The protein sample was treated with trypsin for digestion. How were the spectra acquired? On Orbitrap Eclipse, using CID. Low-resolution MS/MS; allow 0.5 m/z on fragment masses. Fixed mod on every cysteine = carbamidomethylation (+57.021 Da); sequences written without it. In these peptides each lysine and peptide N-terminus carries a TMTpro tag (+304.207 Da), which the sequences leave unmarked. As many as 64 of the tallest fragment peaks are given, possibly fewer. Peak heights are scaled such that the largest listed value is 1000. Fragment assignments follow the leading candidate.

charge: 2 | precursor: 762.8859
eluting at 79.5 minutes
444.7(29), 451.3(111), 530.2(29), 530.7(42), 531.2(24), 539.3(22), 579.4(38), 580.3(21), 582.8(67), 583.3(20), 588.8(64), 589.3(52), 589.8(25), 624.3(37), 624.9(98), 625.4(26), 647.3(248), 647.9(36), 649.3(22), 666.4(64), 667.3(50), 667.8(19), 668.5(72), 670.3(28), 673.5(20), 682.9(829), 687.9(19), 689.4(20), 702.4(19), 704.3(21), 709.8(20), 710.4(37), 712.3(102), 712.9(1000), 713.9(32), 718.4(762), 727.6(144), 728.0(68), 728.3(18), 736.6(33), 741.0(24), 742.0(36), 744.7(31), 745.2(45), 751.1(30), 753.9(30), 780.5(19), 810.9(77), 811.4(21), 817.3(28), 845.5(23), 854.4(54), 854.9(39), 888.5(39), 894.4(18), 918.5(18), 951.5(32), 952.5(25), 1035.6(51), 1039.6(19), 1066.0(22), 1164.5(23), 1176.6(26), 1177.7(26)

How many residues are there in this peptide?
The peptide is 11 residues long.

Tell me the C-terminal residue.
Alanine, i.e. A.

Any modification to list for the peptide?
No, there is none to report.

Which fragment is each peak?
670.3 b3, 817.3 b4, 888.5 b5, 1035.6 b6, 1164.5 b7, 647.3 b8(2+), 682.9 b9(2+), 718.4 b10(2+), 539.3 b2-H2O

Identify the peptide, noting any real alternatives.
DHLFAFEEAAA (very high)

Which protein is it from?
Phytoene desaturase, pro-zeta-carotene producing (KY5_7135, A0A291QL15), residues 464 to 474.

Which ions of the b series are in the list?
b3, b4, b5, b6, b7, b8, b9 and b10.

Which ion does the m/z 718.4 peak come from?
mz=718.4; ion=b10(2+); description=the first 10 residues (DHLFAFEEAA), charge 2+